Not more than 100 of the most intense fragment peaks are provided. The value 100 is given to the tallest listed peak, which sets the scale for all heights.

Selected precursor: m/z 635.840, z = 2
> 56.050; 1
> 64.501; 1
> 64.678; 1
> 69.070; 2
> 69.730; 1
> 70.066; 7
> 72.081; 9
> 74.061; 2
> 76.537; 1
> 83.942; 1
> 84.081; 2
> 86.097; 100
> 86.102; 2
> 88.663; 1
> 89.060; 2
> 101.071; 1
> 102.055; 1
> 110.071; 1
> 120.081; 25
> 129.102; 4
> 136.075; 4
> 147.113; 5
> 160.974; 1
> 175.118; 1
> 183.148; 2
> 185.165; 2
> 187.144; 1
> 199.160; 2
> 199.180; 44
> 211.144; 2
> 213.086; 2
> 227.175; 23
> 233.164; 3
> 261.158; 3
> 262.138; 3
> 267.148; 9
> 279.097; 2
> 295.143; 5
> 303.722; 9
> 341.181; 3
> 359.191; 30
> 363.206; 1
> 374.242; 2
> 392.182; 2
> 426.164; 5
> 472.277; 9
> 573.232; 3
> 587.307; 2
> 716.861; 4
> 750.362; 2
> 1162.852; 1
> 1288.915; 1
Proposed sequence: ILFFYDLPDK
Match confidence: confident, 99%
Modifications: none | Bonds covered: 8 of 9 | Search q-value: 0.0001
Marked peaks: 70.066 P immonium, 84.081 K-NH3 immonium, 86.097 L/I immonium, 120.081 F immonium, 129.102 y1-H2O, 136.075 Y immonium, 147.113 y1, 183.148 int LP-CO, 199.180 a2, 211.144 int LP, 213.086 int PD, 227.175 b2, 233.164 int LF-CO, 261.158 int LF, 262.138 y2, 267.148 int FF-CO, 279.097 int YD, 295.143 int FF, 341.181 y3-H2O, 359.191 y3, 374.242 b3, 392.182 int YDL, 426.164 int FYD, 472.277 y4, 573.232 int FFYD, 587.307 y5, 750.362 y6

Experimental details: Organism of origin: Fructobacillus tropaeoli. Cell-free extract separated by SEC (Superdex 200) with ICP-MS detection of Se; main peak collected, reduced (DTT), alkylated (iodoacetamide), trypsin digested on filter; nanoLC C18 90 min gradient, Q Exactive HF MS/MS. Recorded for this sample: strain: CRL 2034; material: cell-free extract; medium: MRSf; time: 24 h growth; extract: size-exclusion chromatography selenium peak fraction, trypsin digest. Digested with trypsin. Acquisition details: instrument Q Exactive HF, fragmentation HCD.